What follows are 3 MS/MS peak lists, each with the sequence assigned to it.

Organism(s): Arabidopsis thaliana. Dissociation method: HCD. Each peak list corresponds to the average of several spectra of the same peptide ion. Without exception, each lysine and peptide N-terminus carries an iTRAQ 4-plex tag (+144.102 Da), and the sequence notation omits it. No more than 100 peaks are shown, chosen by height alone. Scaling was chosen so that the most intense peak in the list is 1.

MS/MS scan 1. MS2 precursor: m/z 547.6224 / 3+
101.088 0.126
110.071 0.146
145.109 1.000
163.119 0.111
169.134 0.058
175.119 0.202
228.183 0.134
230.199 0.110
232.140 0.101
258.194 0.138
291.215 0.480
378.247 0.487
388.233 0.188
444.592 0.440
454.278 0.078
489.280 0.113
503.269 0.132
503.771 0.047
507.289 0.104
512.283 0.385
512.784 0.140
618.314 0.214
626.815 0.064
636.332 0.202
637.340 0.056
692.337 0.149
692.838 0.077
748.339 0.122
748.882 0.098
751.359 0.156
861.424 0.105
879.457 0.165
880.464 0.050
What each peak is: 291.22 -> y1 +K, 378.25 -> y2 +S, 507.29 -> y3 +E, 636.33 -> y4 +E, 751.36 -> y5 +D, 512.28 -> y6²⁺ +K, 626.82 -> y8²⁺ +ND, 692.34 -> y9²⁺ +M, 258.19 -> b1 +I, 489.28 -> y3-H2O, 618.31 -> y4-H2O, 230.20 -> a1, 388.23 -> int DK, 145.11 -> intact tag, 512.78 -> y6²⁺ M+1, 637.34 -> y4 M+1, 692.84 -> y9²⁺ M+1
Shortlist: {"IMNDKDEESK": 0.99}

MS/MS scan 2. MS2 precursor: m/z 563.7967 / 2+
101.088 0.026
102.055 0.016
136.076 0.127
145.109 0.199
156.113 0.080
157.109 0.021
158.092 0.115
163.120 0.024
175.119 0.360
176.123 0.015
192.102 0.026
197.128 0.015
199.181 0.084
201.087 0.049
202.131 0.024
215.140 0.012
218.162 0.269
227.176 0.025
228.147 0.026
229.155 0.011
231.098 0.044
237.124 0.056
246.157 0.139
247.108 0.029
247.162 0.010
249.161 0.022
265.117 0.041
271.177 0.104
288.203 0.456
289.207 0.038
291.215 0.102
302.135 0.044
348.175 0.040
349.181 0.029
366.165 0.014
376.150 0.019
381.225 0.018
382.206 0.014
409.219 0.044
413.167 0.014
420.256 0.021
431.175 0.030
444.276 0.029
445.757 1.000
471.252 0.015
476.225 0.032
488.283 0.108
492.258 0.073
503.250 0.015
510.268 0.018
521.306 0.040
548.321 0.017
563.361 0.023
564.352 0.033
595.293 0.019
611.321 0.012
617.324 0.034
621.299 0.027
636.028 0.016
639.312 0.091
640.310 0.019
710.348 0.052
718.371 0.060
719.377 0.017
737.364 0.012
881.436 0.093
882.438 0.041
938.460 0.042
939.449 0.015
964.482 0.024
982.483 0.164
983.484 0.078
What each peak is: 175.12 -> y1 +R, 288.20 -> y2 +I, 488.28 -> y4 +AE, 617.32 -> y5 +E, 718.37 -> y6 +T, 881.44 -> y7 +Y, 246.16 -> b1 +T, 409.22 -> b2 +Y, 510.27 -> b3 +T, 639.31 -> b4 +E, 710.35 -> b5 +A, 157.11 -> y1-H2O, 158.09 -> y1-NH3, 271.18 -> y2-NH3, 471.25 -> y4-NH3, 492.26 -> b3-H2O, 621.30 -> b4-H2O, 218.16 -> a1, 381.23 -> a2, 611.32 -> a4, 201.09 -> int EA, 231.10 -> int TE, 237.12 -> int YT-CO, 247.11 -> int YT-H2O, 265.12 -> int YT, 302.14 -> int TEA, 431.18 -> int TEAE, 102.06 -> E immonium, 136.08 -> Y immonium, 145.11 -> intact tag, 176.12 -> y1 M+1, 247.16 -> b1 M+1, 289.21 -> y2 M+1, 640.31 -> b4 M+1, 719.38 -> y6 M+1, 882.44 -> y7 M+1
Shortlist: {"TYTEAEIR": 0.99}

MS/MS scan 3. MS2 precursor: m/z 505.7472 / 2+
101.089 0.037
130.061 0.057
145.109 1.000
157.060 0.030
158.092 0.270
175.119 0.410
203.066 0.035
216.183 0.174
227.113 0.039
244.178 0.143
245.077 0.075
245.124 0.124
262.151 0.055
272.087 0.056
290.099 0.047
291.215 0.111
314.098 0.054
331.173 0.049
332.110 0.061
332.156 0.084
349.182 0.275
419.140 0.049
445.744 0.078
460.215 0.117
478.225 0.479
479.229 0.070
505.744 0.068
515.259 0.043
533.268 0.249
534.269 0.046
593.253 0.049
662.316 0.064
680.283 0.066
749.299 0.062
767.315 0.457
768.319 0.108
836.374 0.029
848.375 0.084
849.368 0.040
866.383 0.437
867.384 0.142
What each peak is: 175.12 -> y1 +R, 262.15 -> y2 +S, 349.18 -> y3 +S, 478.23 -> y4 +E, 593.25 -> y5 +D, 680.28 -> y6 +S, 767.32 -> y7 +S, 244.18 -> b1 +V, 533.27 -> b4 +SSD, 662.32 -> b5 +E, 836.37 -> b7 +SS, 158.09 -> y1-NH3, 245.12 -> y2-NH3, 331.17 -> y3-H2O, 332.16 -> y3-NH3, 460.22 -> y4-H2O, 749.30 -> y7-H2O, 515.26 -> b4-H2O, 216.18 -> a1, 505.74 -> precursor²⁺, 203.07 -> int SD, 245.08 -> int DE, 272.09 -> int SSD-H2O, 290.10 -> int SSD, 314.10 -> int SDE-H2O, 332.11 -> int SDE, 419.14 -> int SSDE, 145.11 -> intact tag, 479.23 -> y4 M+1, 534.27 -> b4 M+1, 768.32 -> y7 M+1
Shortlist: {"VSSDESSR": 0.99}